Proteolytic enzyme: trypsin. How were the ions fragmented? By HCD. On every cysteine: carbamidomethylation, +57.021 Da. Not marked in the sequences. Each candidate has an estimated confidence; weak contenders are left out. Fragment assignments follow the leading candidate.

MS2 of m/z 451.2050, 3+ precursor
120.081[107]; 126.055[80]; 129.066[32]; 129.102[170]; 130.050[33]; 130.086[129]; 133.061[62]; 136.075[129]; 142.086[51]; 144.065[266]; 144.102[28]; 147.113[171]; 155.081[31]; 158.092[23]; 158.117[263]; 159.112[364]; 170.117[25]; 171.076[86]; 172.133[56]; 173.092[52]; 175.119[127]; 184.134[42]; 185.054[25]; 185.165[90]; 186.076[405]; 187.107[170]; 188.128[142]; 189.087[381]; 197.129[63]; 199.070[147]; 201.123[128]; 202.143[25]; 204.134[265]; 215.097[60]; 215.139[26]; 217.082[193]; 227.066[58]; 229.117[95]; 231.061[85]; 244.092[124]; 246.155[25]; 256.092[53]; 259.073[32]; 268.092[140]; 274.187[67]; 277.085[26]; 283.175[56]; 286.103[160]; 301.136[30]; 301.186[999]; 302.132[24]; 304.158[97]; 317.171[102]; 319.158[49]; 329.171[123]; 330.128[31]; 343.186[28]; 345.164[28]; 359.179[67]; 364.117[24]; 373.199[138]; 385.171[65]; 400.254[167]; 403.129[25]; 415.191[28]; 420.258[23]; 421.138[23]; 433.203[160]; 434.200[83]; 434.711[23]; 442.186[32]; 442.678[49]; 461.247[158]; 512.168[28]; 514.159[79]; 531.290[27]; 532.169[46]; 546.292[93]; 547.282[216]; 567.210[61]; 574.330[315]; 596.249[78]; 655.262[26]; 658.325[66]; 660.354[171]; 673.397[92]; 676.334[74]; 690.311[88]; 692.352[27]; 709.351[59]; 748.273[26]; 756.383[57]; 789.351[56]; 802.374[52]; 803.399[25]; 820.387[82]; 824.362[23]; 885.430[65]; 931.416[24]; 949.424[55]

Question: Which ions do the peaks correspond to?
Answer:
129.102  y1-H2O
130.086  y1-NH3
147.113  y1
187.107  y2-NH3
189.087  a2
199.070  b2-H2O
204.134  y2
217.082  b2
283.175  y3-H2O
286.103  b3-H2O
301.186  y3
364.117  int. SEM(+15.99)
385.171  b4-H2O
400.254  y4
421.138  int. GSEM(+15.99)
658.325  y6-H2O
676.334  y6
756.383  y8-CH4SO
802.374  y8-H2O
820.387  y8
885.430  y9-CH4SO
931.416  y9-H2O
949.424  y9

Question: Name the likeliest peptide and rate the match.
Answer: DTSVEGSEM(+15.99)VPGK 99%

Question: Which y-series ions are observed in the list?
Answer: y1, y2, y3, y4, y6, y8 and y9.

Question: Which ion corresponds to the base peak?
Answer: The annotation at m/z 301.186 is y3, which stands for the last 3 residues (PGK), charge 1+.

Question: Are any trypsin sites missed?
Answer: None present.